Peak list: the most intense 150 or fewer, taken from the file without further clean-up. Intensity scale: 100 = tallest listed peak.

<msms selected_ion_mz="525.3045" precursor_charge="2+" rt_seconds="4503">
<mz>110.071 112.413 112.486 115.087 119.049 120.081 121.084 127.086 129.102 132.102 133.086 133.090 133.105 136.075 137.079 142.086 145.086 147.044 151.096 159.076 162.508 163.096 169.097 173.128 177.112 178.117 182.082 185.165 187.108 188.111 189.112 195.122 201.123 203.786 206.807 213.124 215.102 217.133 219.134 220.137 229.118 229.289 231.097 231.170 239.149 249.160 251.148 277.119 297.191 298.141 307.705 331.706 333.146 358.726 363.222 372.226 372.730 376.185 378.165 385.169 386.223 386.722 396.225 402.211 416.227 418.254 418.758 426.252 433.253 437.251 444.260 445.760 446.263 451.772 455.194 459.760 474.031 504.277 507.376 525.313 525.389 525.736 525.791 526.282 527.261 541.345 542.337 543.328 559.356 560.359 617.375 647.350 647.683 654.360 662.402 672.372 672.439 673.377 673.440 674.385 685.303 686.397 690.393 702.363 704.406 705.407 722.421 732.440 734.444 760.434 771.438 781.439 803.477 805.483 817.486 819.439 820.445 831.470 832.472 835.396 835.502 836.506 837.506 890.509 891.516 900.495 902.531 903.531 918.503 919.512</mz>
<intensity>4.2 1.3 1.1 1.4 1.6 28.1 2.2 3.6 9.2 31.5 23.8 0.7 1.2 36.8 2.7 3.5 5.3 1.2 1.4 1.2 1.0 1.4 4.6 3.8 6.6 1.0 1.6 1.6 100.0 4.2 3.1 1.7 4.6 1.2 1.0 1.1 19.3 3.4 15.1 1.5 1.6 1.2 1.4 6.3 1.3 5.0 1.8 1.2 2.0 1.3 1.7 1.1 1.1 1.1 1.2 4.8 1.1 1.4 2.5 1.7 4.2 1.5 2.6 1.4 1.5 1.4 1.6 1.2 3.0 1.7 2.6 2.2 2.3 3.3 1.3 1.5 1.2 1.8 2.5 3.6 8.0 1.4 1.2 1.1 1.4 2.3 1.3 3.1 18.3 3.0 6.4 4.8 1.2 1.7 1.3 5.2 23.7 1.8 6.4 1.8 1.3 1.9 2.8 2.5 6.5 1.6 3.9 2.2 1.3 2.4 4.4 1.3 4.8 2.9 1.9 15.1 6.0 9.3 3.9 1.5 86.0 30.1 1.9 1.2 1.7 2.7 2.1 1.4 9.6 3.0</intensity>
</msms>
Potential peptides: {"DVYIRIASL": "99%"}
PTMs: none; Chemical formula: C48H80N12O14; Mass error: +2.6 ppm; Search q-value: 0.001; From protein: GDP-fucose protein O-fucosyltransferase 2 (POFUT2, Q9Y2G5); Species: Homo sapiens; Observed mass: 1048.594 Da
Fragment annotation: y1 (132.102); y1 isotope (133.105); imm. Y (136.075); imm. Y isotope (137.079); internal AS (159.076); a2 (187.108); a2 isotope (188.111); y2-H2O (201.123); b2 (215.102); y2 (219.134); y2 isotope (220.137); b3 (378.165); y7²⁺ (418.254); internal YIR (433.253); b8²⁺ (459.760); y5-H2O (541.345); y5 (559.356); y5 isotope (560.359); b5 (647.350); y6 (672.439); y6 isotope (673.440); a6 (732.440); b6 (760.434); a7 (803.477); y7-H2O (817.486); b7 (831.470); b7 isotope (832.472); y7 (835.502); y7 isotope (836.506); y7 2nd isotope (837.506); a8 (890.509); b8-H2O (900.495); b8 (918.503); b8 isotope (919.512)

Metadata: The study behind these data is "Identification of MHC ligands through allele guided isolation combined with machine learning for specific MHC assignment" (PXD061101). Organism of origin: Homo sapiens. These are peptides measured without any protease digest. Run on Q Exactive, fragmented with HCD.